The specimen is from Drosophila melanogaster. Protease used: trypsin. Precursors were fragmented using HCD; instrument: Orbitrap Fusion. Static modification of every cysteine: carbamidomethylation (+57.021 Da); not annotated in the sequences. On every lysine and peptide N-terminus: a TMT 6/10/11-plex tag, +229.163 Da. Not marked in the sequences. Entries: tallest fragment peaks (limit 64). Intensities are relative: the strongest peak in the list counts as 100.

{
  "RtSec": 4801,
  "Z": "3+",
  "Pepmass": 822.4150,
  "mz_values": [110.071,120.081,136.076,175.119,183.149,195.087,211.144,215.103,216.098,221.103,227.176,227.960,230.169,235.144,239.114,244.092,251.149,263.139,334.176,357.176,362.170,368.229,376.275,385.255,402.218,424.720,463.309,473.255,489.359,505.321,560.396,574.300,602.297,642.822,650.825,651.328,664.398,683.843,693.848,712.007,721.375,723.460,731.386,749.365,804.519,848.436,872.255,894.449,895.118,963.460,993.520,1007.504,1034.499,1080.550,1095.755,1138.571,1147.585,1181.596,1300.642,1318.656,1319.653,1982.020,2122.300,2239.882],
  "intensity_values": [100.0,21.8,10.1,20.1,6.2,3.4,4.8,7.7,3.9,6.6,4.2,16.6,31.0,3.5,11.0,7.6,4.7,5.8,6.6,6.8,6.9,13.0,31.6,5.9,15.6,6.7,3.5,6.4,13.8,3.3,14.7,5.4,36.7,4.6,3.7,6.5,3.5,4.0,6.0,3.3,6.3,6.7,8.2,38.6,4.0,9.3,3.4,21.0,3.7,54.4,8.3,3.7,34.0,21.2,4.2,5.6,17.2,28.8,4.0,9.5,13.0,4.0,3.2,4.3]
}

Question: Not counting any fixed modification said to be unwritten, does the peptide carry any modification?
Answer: Negative.

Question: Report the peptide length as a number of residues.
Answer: Residue count: 21.

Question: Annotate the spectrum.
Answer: 175.119 is y1 +R | 385.255 is y3 +PI | 731.386 is y7 | 894.449 is y8 +Y | 993.520 is y9 +V | 1080.550 is y10 +S | 1181.596 is y11 +T | 1318.656 is y12 +H | 402.218 is b2 +GD | 473.255 is b3 +A | 602.297 is b4 +E | 749.365 is b5 +F | 848.436 is b6 +V | 963.460 is b7 +D | 1034.499 is b8 +A | 1147.585 is b9 +I | 642.822 is b10++ +H | 368.229 is y3-NH3 | 235.144 is y4-NH3++ | 1300.642 is y12-H2O | 650.825 is y12-H2O++ | 574.300 is a4 | 721.375 is a5 | 183.149 is internal PI-CO | 211.144 is internal PI | 215.103 is internal VD | 221.103 is internal HT-H2O | 239.114 is internal HT | 251.149 is internal IH | 263.139 is internal VY | 362.170 is internal FVD | 110.071 is imm(H) | 120.081 is imm(F) | 136.076 is imm(Y) | 230.169 is intact tag | 1319.653 is y12 13C

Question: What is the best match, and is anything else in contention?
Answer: GDAEFVDAIHTSVYGMGTPIR
Match confidence: 0.99
Could also be: none

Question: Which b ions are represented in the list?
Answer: b2, b3, b4, b5, b6, b7, b8, b9 and b10.

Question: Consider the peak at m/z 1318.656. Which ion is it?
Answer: The ion observed at m/z 1318.656 is y12. It represents the last 12 residues (HTSVYGMGTPIR), charge 1+.

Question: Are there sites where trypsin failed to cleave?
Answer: No missed cleavages.